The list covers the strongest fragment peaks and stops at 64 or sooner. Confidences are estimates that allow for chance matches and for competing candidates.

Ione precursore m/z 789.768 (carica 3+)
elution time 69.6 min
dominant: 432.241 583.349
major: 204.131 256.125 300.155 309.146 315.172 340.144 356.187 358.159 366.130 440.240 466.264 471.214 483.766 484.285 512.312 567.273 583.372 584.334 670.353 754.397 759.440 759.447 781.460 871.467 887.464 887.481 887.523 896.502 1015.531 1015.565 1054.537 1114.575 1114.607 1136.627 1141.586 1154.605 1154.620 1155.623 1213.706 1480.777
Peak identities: {"204.13": "y2 +GK", "432.24": "y4 +VE", "759.44": "y7 +DLV", "887.48": "y8 +Q", "1015.53": "y9 +Q", "1114.61": "y10 +V", "512.31": "b5", "583.35": "b6 +A", "781.46": "b8 +PT", "1154.61": "b12", "1480.78": "b15 +VVQ", "315.17": "y3-H2O", "300.16": "PTT internal"}
Ranked matches:
#1 VPTTLAPTQGSTVVQQDLVVEGK	0.90
PTMs: none
Molecular formula: C103H175N27O36
Cleavages seen: 10 of 22
Taxon: Chlamydomonas reinhardtii
Observed mass: 2366.282 Da
Residues the ladder does not order: V1-L5, P7-T8, Q9-T12, D17-V19, V20-E21, G22-K23

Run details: The sample material stems from Chlamydomonas reinhardtii. Protein cleavage by trypsin. Instrument: TripleTOF 5600.